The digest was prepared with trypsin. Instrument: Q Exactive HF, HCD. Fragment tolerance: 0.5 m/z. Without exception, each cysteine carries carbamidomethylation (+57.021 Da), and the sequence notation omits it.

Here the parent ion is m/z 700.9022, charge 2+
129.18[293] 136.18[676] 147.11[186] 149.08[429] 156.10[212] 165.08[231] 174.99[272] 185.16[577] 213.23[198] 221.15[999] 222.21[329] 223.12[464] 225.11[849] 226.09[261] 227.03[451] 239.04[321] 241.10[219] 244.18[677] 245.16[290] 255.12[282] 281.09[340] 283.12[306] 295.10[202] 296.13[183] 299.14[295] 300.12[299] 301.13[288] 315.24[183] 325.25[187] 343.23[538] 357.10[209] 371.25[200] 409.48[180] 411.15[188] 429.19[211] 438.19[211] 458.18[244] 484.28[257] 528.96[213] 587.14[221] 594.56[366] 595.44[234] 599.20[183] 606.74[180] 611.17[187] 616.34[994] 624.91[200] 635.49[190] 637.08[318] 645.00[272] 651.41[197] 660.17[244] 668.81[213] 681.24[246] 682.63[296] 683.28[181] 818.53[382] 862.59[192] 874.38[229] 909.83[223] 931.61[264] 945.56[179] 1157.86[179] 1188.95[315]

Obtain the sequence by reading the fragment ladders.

Precursor record: m/z 700.9022 | charge 2+ | neutral mass 1399.790 Da.

y-ion ladder, read starting at the C-terminus, from H2O plus a proton (19.018):
y1 147.11: +128.09 = K/Q
y2 244.18: +97.07 = P
y3 315.24: +71.06 = A
y? 681.24: +366.00 = a gap that this step does not resolve
y? 818.53: +137.29 = H
y? 931.61: +113.08 = L/I
y? 1188.95: +257.34 = maybe A + W, or C(+57.02) + P, or E + K/Q, or R + T; order not shown
Step from the final y ion to the whole peptide (MH+): 211.85 = maybe D + P, or L/I + V; order not shown

b series from the N-terminal end, starting value H+ (1.007):
b2 213.23: +212.22 = maybe D + P, or L/I + V; order not shown
b3 300.12: +86.89 = S
b4 357.10: +56.98 = G
b? 1157.86: +800.76 = a gap that this step does not resolve
Whole peptide (MH+, less water) minus the last b ion: 224.93 = maybe K/Q + P; order not shown

From b 357.10, y 931.61 and the neutral mass: 113.09 = L/I

Reading, N- to C-terminus: <212.22>SGLLH<366.00>AP(K/Q) (unresolved stretches are given as masses). Each L may be isoleucine.

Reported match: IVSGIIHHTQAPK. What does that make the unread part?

Gap 212.22 -> IV (212.152)
Gap 366.00 -> HTQ (366.165)
The whole peptide comes to 1399.794 Da, against 1399.790 measured.

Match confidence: 99%
Ion assignments:
mz,ion
129.18,y1-H2O
147.11,y1
185.16,a2
213.23,b2
244.18,y2
300.12,b3
315.24,y3
357.10,b4
681.24,y6
818.53,y7
931.61,y8
1157.86,b11
1188.95,y11